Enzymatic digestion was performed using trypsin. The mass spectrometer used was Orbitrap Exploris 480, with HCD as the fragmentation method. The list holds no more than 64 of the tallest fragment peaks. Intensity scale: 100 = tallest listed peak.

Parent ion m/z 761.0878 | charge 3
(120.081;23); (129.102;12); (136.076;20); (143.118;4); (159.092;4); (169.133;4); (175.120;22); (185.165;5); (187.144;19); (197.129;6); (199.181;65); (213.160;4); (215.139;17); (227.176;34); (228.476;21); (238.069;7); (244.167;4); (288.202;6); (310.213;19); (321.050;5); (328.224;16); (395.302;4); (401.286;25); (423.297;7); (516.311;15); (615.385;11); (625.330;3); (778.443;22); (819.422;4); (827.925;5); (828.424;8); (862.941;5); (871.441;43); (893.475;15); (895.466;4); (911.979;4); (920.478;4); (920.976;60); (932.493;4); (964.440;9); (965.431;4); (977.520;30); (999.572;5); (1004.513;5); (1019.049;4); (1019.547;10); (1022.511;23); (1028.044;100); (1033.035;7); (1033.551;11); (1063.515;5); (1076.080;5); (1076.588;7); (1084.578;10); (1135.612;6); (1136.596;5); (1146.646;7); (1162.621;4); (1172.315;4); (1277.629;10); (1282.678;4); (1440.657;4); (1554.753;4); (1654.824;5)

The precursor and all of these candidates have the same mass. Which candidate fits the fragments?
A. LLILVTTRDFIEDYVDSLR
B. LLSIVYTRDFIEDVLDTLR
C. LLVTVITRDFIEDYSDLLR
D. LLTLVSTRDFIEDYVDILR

D: LLTLVSTRDFIEDYVDILR.

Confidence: secure
Ion assignments: y1 (175.120), y2 (288.202), y3 (401.286), y4 (516.311), y5 (615.385), y6 (778.443), y7 (893.475), y8 (1022.511), y9 (1135.612), y10 (1282.678), y13 (1654.824), y13^2 (827.925), y14^2 (871.441), y15^2 (920.976), y16^2 (977.520), y17^2 (1028.044), y18^2 (1084.578), b2 (227.176), b3 (328.224), b9 (999.572), b10 (1146.646), y8-18 (1004.513), y13-17^2 (819.422), y14-17^2 (862.941), y15-18^2 (911.979), y17-18^2 (1019.049), y17-17^2 (1019.547), y18-17^2 (1076.080), b3-18 (310.213), b4-18 (423.297), a2 (199.181), internal-LV-28 (185.165), internal-LT-28 (187.144), internal-LT-18 (197.129), internal-LV (213.160), internal-LT (215.139), imm F (120.081), imm Y (136.076), y13^2+i (828.424), y18-17^2+i (1076.588)